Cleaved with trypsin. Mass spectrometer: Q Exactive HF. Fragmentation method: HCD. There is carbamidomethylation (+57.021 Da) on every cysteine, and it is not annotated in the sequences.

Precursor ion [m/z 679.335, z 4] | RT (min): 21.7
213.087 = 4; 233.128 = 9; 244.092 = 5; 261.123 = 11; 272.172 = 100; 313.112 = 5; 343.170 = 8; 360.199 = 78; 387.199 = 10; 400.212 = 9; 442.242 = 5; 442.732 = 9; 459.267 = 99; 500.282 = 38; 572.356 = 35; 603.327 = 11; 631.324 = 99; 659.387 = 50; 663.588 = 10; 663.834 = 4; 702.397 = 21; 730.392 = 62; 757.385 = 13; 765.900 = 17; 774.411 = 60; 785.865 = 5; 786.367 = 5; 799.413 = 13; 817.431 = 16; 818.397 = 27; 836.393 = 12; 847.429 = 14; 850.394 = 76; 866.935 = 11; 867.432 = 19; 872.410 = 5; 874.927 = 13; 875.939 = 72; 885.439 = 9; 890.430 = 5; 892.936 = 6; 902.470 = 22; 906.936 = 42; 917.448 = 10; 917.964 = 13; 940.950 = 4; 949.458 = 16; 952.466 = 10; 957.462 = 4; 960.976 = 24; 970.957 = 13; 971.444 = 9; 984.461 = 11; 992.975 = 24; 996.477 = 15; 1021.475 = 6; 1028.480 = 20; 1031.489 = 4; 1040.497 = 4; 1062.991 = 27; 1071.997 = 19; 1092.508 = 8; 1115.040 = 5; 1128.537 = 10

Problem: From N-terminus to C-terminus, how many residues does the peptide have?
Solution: Residues: 23.

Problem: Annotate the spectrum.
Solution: 360.199 y3, 459.267 y4, 572.356 y5, 659.387 y6, 774.411 y7, 902.470 y8, 765.900 y13 2+, 847.429 y14 2+, 875.939 y15 2+, 949.458 y16 2+, 992.975 y17 2+, 387.199 b3, 500.282 b4, 631.324 b5, 730.392 b6, 817.431 b7, 1021.475 b9, 785.865 b13 2+, 850.394 b14 2+, 906.936 b15 2+, 970.957 b16 2+, 1028.480 b17 2+, 1071.997 b18 2+, 1128.537 b19 2+, 343.170 y3-NH3, 442.242 y4-NH3, 757.385 y7-NH3, 885.439 y8-NH3, 442.732 y8-H2O 2+, 866.935 y15-H2O 2+, 867.432 y15-NH3 2+, 940.950 y16-NH3 2+, 960.976 y17-CH4SO 2+, 984.461 y17-NH3 2+, 799.413 b7-H2O, 400.212 b7-H2O 2+, 1062.991 b18-H2O 2+, 603.327 a5, 702.397 a6, 244.092 internal-QD, 786.367 b13 2+ M+1

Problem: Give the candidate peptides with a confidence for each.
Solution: RTELMVSM(ox)GYTREEIQDSLVGQR [0.99]

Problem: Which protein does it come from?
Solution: Serine/threonine-protein kinase MARK2 (MARK2, Q7KZI7), residues 328 to 350.

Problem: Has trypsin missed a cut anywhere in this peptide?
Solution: The sequence shows 2: after R1 and R12.

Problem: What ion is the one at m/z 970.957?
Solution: m/z 970.957 = b16 2+; the first 16 residues (RTELMVSMGYTREEIQ), charge 2+.